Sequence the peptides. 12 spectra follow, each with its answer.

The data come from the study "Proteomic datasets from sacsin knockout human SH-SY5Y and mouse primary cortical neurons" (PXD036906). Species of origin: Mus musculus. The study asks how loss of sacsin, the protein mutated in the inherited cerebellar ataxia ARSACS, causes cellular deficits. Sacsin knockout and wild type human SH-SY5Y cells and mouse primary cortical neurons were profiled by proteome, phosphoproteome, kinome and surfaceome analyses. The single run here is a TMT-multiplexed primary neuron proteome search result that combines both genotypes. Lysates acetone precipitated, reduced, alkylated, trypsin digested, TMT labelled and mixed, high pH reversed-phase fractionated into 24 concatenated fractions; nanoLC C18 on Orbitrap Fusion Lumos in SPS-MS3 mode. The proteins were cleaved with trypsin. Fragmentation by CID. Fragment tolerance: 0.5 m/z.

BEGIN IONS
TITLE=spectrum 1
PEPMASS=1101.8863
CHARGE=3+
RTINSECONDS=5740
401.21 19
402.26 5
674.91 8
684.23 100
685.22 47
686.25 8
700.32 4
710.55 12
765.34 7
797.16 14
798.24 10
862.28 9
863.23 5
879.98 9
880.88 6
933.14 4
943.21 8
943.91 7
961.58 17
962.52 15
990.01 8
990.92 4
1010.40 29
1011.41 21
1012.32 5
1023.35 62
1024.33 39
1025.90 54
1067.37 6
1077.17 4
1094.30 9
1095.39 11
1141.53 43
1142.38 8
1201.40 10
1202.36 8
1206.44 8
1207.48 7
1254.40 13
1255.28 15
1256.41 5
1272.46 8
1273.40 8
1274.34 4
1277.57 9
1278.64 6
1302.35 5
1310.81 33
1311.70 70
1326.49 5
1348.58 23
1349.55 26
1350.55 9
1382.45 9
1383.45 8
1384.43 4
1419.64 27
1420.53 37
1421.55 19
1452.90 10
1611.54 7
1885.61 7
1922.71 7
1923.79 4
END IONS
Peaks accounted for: 401.21 -> y3 +PER | 684.23 -> y6 +PGE | 797.16 -> y7 +L | 1023.35 -> y9 +PE | 1094.30 -> y10 +A | 1254.40 -> y11 +C[Carbamidomethyl] | 1382.45 -> y13 +GA | 943.21 -> y17++ | 1326.49 -> y26++ | 765.34 -> b5 | 1010.40 -> b8 +SSA | 1206.44 -> b10 +PV | 1277.57 -> b11 +A | 1348.58 -> b12 +A | 674.91 -> b12++ | 1419.64 -> b13 +A | 710.55 -> b13++ | 879.98 -> b16++ +PEL | 961.58 -> b17++ +Y | 990.01 -> b18++ +G | 1025.90 -> b19++ +A | 1141.53 -> b21++ +C[Carbamidomethyl]A | 1310.81 -> b24++ +PEL | 402.26 -> y3 iso1 | 685.22 -> y6 iso1 | 1011.41 -> b8 iso1 | 1024.33 -> y9 iso1 | 1207.48 -> b10 iso1 | 1278.64 -> b11 iso1 | 1383.45 -> y13 iso1
Leading candidate: [TMT6plex]-TSSFLSSAPVAAAPELYGAC[Carbamidomethyl]APELPGEPER 90%
Elemental formula: C143[13C]4H228N35[15N]O48S; Mass error: +1.2 ppm; Precursor neutral mass: 3302.637 Da

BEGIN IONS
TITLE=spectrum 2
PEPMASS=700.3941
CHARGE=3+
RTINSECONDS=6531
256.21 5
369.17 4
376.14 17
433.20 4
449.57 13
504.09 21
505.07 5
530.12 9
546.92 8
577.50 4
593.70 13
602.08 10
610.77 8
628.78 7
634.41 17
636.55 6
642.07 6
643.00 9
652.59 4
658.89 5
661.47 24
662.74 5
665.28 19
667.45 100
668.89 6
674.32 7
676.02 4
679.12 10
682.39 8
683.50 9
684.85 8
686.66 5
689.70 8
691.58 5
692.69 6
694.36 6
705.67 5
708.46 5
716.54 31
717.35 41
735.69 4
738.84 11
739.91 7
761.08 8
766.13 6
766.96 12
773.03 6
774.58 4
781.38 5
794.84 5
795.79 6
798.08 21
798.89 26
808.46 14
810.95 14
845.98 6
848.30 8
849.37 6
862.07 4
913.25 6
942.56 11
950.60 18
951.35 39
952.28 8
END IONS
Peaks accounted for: 376.14 -> y1 +K[TMT6plex] | 668.89 -> y9++ | 546.92 -> b7++ | 610.77 -> b8++ +Q | 717.35 -> b10++ +LV | 798.89 -> b11++ +Y | 504.09 -> y2 or y6++ | 667.45 -> y3 or b9++
Leading candidate: [TMT6plex]-WFSIQNSQLVYQK[TMT6plex] 90%
Elemental formula: C93[13C]8H153N21[15N]2O25; Mass error: -0.6 ppm; Precursor neutral mass: 2098.160 Da

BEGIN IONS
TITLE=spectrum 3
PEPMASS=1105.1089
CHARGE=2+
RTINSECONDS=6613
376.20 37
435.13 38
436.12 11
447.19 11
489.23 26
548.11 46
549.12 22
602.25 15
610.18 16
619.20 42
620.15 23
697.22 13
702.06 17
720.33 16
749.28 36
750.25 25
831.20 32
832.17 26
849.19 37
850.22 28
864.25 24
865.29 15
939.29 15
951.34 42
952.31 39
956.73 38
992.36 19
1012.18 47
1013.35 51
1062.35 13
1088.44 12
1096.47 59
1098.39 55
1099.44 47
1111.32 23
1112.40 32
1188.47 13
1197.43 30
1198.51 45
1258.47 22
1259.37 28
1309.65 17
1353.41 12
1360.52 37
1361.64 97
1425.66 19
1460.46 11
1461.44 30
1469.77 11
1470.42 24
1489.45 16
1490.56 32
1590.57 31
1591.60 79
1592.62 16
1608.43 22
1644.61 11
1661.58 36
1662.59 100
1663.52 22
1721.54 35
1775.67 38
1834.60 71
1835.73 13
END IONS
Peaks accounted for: 376.20 -> y1 +K[TMT6plex] | 489.23 -> y2 +L | 602.25 -> y3 +L | 749.28 -> y4 +F | 864.25 -> y5 +D | 951.34 -> y6 +S | 1098.39 -> y7 +F | 1197.43 -> y8 +V | 1360.52 -> y9 +Y | 1590.57 -> y11 +TE | 1661.58 -> y12 +A | 956.73 -> y14++ +HL | 992.36 -> y15++ +A | 435.13 -> b4 | 548.11 -> b5 +L | 619.20 -> b6 +A | 720.33 -> b7 +T | 849.19 -> b8 +E | 1012.18 -> b9 +Y | 1111.32 -> b10 +V | 1258.47 -> b11 +F | 1460.46 -> b13 +SD | 1644.61 -> y12-NH3 | 702.06 -> b7-H2O | 831.20 -> y12++ or b8-H2O | 436.12 -> b4 iso1 | 549.12 -> b5 iso1 | 620.15 -> b6 iso1 | 865.29 -> y5 iso1 | 1099.44 -> y7 iso1
Leading candidate: [Acetyl]-AIAHLATEYVFSDFLLK[TMT6plex] 99%
Elemental formula: C103[13C]4H162N21[15N]O28; Mass error: -0.0 ppm; Precursor neutral mass: 2208.203 Da

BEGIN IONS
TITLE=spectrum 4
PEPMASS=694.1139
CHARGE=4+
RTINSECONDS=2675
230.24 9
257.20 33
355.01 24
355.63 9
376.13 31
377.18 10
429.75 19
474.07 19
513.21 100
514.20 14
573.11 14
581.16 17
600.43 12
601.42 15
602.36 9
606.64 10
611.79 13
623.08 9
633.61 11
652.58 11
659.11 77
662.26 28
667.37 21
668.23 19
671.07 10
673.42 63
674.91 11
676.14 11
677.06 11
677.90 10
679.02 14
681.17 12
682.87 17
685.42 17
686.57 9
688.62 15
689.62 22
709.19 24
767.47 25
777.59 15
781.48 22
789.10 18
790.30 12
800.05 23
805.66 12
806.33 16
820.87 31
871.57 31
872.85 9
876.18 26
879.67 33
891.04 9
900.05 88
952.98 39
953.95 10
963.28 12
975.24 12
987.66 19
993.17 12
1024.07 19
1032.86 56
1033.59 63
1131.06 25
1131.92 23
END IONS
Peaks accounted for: 376.13 -> y1 +K[TMT6plex] | 513.21 -> y2 +H | 257.20 -> y2++ | 709.19 -> y4 +PV | 777.59 -> y11++ | 820.87 -> y12++ +S | 871.57 -> y13++ +T | 900.05 -> y14++ +G | 600.43 -> y14+++ | 993.17 -> y16++ +SV | 767.47 -> y19+++ +VSE | 474.07 -> b2 +[TMT6plex]-ED | 573.11 -> b3 +V | 789.10 -> b5 +SE | 876.18 -> b6 +S | 975.24 -> b7 +V | 781.48 -> b13++ | 879.67 -> b15++ +PV | 952.98 -> b16++ +F | 1032.86 -> b17++ +C[Carbamidomethyl] | 1131.06 -> b19++ +PV | 1024.07 -> b17-H2O++ | 689.62 -> precursor-H2O++++ | 377.18 -> y1 iso1 | 514.20 -> y2 iso1
Leading candidate: [TMT6plex]-EDVSESVGTSGQRPVFC[Carbamidomethyl]PVHK[TMT6plex] 99%
Elemental formula: C114[13C]8H195N31[15N]2O38S; Mass error: -0.2 ppm; Precursor neutral mass: 2772.426 Da

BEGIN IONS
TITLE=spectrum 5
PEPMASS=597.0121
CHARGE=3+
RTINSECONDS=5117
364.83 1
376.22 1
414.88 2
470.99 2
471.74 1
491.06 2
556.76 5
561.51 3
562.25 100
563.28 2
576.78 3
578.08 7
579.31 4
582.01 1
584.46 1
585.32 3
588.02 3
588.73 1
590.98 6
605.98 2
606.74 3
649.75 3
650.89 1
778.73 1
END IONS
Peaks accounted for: 578.08 -> y3 +SDK[TMT6plex] | 556.76 -> b9++ | 649.75 -> b11++ +VS | 590.98 -> precursor-H2O+++
Leading candidate: [TMT6plex]-AQLSQALNGVSDK[TMT6plex] 90%
Elemental formula: C71[13C]8H135N19[15N]2O25; Mass error: -0.1 ppm; Precursor neutral mass: 1788.014 Da

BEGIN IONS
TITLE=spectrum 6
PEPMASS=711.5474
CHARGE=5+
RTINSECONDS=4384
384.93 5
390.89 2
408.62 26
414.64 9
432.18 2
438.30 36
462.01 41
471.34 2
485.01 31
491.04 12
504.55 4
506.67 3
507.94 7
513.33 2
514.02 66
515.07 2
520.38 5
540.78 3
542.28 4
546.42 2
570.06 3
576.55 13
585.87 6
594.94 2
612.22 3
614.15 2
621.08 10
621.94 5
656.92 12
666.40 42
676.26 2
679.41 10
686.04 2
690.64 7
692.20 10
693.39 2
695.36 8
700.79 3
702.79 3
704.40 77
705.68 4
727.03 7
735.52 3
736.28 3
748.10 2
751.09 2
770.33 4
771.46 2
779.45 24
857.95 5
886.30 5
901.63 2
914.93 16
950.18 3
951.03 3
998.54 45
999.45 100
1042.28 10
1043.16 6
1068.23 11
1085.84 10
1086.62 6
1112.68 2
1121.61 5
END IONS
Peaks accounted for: 491.04 -> y4 | 914.93 -> y17++ | 999.45 -> y19++ +PA | 666.40 -> y19+++ | 1085.84 -> y21++ +SS | 656.92 -> b13++ | 779.45 -> b16++ +ASS | 695.36 -> b5-NH3 or y20+++ | 1042.28 -> b23++ or y20++
Leading candidate: [TMT6plex]-RPAASSAAAASAAASSPAGGGGEAQELLEHC[Carbamidomethyl]GVC[Carbamidomethyl]R 90%
Elemental formula: C141[13C]4H238N47[15N]O52S2; Mass error: +0.2 ppm; Precursor neutral mass: 3552.701 Da

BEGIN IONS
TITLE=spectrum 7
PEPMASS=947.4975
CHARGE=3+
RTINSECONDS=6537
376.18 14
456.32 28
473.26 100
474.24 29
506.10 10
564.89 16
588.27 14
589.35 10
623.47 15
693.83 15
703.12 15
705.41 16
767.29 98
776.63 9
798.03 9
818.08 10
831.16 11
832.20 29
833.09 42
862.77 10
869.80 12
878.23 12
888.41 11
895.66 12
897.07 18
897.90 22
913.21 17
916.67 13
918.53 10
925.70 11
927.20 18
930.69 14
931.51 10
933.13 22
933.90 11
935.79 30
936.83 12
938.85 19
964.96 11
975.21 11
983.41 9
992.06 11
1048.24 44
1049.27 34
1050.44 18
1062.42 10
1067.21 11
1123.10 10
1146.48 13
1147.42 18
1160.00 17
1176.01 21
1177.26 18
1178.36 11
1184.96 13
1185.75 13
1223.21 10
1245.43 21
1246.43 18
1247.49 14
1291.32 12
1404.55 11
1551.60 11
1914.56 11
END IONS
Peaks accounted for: 376.18 -> y1 +K[TMT6plex] | 473.26 -> y2 +P | 588.27 -> y3 +D | 703.12 -> y4 +D | 831.16 -> y5 +Q | 1048.24 -> y7 +GC[Carbamidomethyl] | 1177.26 -> y8 +E | 798.03 -> y12++ | 983.41 -> b7 | 1146.48 -> b8 +Y | 1245.43 -> b9 +V | 832.20 -> b13++ | 897.07 -> b14++ +E | 925.70 -> b15++ +G | 767.29 -> a5 or b12-H2O++ | 474.24 -> y2 iso1 | 1049.27 -> y7 iso1 | 1178.36 -> y8 iso1 | 1246.43 -> b9 iso1
Leading candidate: [TMT6plex]-IIPEISTYVGTFLEGC[Carbamidomethyl]QDDPK[TMT6plex] 99%
Elemental formula: C122[13C]8H204N26[15N]2O40S; Mass error: -0.4 ppm; Precursor neutral mass: 2839.471 Da

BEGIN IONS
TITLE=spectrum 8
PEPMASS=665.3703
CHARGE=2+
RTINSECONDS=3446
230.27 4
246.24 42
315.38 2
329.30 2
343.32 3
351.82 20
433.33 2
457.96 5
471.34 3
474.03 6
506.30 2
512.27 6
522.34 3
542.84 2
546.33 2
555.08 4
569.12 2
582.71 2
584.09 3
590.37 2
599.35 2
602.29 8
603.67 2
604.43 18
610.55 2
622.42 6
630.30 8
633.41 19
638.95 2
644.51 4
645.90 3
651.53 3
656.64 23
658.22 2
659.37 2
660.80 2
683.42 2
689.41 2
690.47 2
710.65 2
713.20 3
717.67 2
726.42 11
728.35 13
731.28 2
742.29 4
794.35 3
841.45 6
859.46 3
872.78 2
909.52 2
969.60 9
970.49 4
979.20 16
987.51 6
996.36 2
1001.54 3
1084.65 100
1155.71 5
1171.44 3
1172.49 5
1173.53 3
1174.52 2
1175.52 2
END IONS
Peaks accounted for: 246.24 -> y2 +AR | 602.29 -> y5 +LQD | 859.46 -> y7 +QE | 987.51 -> y8 +Q | 343.32 -> b1 +[TMT6plex]-L | 728.35 -> b4 +QQE | 969.60 -> b6 +LQ | 1084.65 -> b7 +D | 1155.71 -> b8 +A | 656.64 -> precursor-H2O++
Leading candidate: [TMT6plex]-LQQELQDAR 99%
Elemental formula: C53[13C]4H97N16[15N]O19; Mass error: +0.7 ppm; Precursor neutral mass: 1328.726 Da

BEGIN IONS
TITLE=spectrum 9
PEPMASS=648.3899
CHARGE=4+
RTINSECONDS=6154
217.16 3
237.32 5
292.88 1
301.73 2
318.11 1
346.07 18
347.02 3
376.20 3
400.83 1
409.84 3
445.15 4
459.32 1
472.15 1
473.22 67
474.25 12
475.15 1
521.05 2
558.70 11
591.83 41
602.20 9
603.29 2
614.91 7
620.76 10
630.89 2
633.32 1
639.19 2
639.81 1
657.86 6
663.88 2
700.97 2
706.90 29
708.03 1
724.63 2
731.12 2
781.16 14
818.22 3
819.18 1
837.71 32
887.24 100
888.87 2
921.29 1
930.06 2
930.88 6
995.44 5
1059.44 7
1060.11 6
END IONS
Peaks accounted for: 376.20 -> y1 +K[TMT6plex] | 473.22 -> y2 +P | 237.32 -> y2++ | 602.20 -> y3 +E | 731.12 -> y4 +E | 818.22 -> y5 +S | 409.84 -> y5++ | 724.63 -> b11++ | 781.16 -> b12++ +L | 837.71 -> b13++ +L | 887.24 -> b14++ +V | 1059.44 -> b17++ +SEE | 474.25 -> y2 iso1 | 603.29 -> y3 iso1 | 819.18 -> y5 iso1
Leading candidate: [TMT6plex]-NLLPLFVGHNLLLVSEEPK[TMT6plex] 90%
Elemental formula: C116[13C]8H202N26[15N]2O31; Mass error: +0.2 ppm; Precursor neutral mass: 2589.530 Da

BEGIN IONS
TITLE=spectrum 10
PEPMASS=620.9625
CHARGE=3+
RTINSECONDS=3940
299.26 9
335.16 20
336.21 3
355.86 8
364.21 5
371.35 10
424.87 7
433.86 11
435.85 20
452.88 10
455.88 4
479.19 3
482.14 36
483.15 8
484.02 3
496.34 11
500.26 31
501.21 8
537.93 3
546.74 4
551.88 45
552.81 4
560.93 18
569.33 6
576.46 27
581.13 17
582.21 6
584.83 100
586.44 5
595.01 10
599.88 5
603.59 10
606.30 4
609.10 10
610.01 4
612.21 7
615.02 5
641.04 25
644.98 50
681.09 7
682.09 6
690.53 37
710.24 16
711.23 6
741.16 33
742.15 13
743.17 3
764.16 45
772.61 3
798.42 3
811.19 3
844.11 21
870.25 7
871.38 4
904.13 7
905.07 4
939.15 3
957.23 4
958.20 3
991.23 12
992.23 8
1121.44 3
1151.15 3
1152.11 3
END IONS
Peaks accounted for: 335.16 -> y2 +C[Carbamidomethyl]R | 482.14 -> y3 +F | 581.13 -> y4 +V | 741.16 -> y5 +C[Carbamidomethyl] | 371.35 -> y5++ | 904.13 -> y6 +Y | 452.88 -> y6++ | 991.23 -> y7 +S | 496.34 -> y7++ | 576.46 -> y8++ +C[Carbamidomethyl] | 500.26 -> b3 +[TMT6plex]-GNV | 299.26 -> b4++ +P | 710.24 -> b5 +L | 870.25 -> b6 +C[Carbamidomethyl] | 435.85 -> b6++ | 957.23 -> b7 +S | 479.19 -> b7++ | 560.93 -> b8++ +Y | 641.04 -> b9++ +C[Carbamidomethyl] | 690.53 -> b10++ +V | 764.16 -> b11++ +F | 844.11 -> b12++ +C[Carbamidomethyl] | 551.88 -> b8-H2O++ | 501.21 -> b3 iso1 | 582.21 -> y4 iso1 | 711.23 -> b5 iso1 | 742.15 -> y5 iso1 | 871.38 -> b6 iso1 | 905.07 -> y6 iso1 | 992.23 -> y7 iso1
Leading candidate: [TMT6plex]-GNVPLC[Carbamidomethyl]SYC[Carbamidomethyl]VFC[Carbamidomethyl]R 99%
Elemental formula: C77[13C]4H126N21[15N]O22S3; Mass error: -1.4 ppm; Precursor neutral mass: 1859.866 Da

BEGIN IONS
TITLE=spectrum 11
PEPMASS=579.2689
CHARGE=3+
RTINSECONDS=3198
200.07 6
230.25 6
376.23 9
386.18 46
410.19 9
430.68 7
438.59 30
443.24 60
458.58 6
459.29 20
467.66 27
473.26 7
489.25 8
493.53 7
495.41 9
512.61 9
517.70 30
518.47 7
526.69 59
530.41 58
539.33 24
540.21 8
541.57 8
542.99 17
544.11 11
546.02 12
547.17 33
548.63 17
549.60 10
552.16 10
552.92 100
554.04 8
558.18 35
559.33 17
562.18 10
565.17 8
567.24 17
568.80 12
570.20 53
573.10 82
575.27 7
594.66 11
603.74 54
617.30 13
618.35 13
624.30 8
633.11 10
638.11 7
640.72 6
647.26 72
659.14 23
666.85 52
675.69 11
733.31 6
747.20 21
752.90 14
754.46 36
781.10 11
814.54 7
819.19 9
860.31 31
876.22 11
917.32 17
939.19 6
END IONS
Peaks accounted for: 386.18 -> y4 | 443.24 -> y5 +G | 659.14 -> y7 +ES | 819.19 -> y8 +C[Carbamidomethyl] | 410.19 -> y8++ | 876.22 -> y9 +G | 438.59 -> y9++ | 495.41 -> y10++ +L | 624.30 -> y12++ +EE | 489.25 -> b2 +[TMT6plex]-VC[Carbamidomethyl] | 618.35 -> b3 +E | 747.20 -> b4 +E | 860.31 -> b5 +L | 917.32 -> b6 +G | 539.33 -> b7++ +C[Carbamidomethyl] | 603.74 -> b8++ +E | 647.26 -> b9++ +S | 675.69 -> b10++ +G | 752.90 -> b12++ +PG | 781.10 -> b13++ +G | 594.66 -> b8-H2O++ | 638.11 -> b9-H2O++ | 666.85 -> b10-H2O++ | 530.41 -> b7-H2O++ or y6 | 573.10 -> precursor-H2O+++
Leading candidate: [TMT6plex]-VC[Carbamidomethyl]EELGC[Carbamidomethyl]ESGPGGR 99%
Elemental formula: C66[13C]4H115N20[15N]O26S2; Mass error: -1.1 ppm; Precursor neutral mass: 1734.785 Da

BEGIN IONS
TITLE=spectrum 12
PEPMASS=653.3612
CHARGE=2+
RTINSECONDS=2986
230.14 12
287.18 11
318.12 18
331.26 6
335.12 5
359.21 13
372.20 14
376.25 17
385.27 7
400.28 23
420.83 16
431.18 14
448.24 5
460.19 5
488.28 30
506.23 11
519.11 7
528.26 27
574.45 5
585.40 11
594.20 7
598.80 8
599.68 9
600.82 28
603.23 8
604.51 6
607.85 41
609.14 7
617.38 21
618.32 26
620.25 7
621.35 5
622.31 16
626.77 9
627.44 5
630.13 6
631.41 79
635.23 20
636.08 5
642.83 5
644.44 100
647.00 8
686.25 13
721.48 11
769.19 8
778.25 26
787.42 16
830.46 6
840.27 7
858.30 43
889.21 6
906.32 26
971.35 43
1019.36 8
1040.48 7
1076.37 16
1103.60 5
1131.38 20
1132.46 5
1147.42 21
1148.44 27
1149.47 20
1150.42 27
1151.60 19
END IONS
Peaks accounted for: 335.12 -> y2 +C[Carbamidomethyl]R | 448.24 -> y3 +L | 519.11 -> y4 +A | 620.25 -> y5 +T | 721.48 -> y6 +T | 778.25 -> y7 +G | 906.32 -> y8 +Q | 1019.36 -> y9 +L | 287.18 -> b1 +[TMT6plex]-G | 400.28 -> b2 +L | 528.26 -> b3 +Q | 585.40 -> b4 +G | 686.25 -> b5 +T | 787.42 -> b6 +T | 858.30 -> b7 +A | 971.35 -> b8 +L | 1131.38 -> b9 +C[Carbamidomethyl] | 431.18 -> y3-NH3 | 603.23 -> y5-NH3 | 889.21 -> y8-NH3 | 769.19 -> b6-H2O | 840.27 -> b7-H2O | 372.20 -> a2 | 830.46 -> a7 | 644.44 -> precursor-H2O++ | 1132.46 -> b9 iso1
Leading candidate: [TMT6plex]-GLQGTTALC[Carbamidomethyl]R 99%
Elemental formula: C51[13C]4H97N16[15N]O17S; Mass error: +0.4 ppm; Precursor neutral mass: 1304.708 Da